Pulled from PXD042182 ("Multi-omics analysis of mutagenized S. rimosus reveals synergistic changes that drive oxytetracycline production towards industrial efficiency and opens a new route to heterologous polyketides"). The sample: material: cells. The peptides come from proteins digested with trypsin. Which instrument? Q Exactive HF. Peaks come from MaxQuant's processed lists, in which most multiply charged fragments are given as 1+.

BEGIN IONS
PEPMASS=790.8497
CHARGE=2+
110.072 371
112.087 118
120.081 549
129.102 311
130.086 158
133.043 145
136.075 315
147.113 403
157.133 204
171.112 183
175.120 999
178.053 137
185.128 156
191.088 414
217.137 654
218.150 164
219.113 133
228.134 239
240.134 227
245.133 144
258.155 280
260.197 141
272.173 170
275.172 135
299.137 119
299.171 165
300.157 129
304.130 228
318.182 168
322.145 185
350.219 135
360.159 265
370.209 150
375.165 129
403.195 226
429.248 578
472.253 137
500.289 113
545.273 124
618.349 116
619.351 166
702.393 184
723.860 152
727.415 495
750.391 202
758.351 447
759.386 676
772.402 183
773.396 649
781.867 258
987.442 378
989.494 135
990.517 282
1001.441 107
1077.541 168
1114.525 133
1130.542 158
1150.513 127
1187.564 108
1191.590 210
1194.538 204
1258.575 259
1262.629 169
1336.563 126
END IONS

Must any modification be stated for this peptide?
None.

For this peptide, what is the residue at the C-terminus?
Residue: lysine (K).

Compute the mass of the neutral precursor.
The expression (m/z − 1.00728) × 2 evaluates to 1579.685 Da.

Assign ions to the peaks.
147.11: y1 +K, 218.15: y2 +A, 429.25: y4 +PN, 500.29: y5 +A, 987.44: y9, 1150.51: y10 +Y, 1336.56: y12 +DA, 245.13: b2 +ML, 360.16: b3 +D, 129.10: y1-H2O, 130.09: y1-NH3, 217.14: a2, 300.16: int(LDA), 136.08: Imm-Y

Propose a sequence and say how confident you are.
MLDAYNEDEAPNAK
Conf.: 99%

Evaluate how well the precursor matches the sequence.
The expected m/z is 790.8485, making the error +1.5 ppm.

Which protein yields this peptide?
Glycine--tRNA ligase (glyQS, A0ABY3Z8X4), residues 334 to 347.

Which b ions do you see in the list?
b2 and b3.

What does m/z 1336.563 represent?
mz=1336.563; ion=y12; description=the last 12 residues (DAYNEDEAPNAK), charge 1+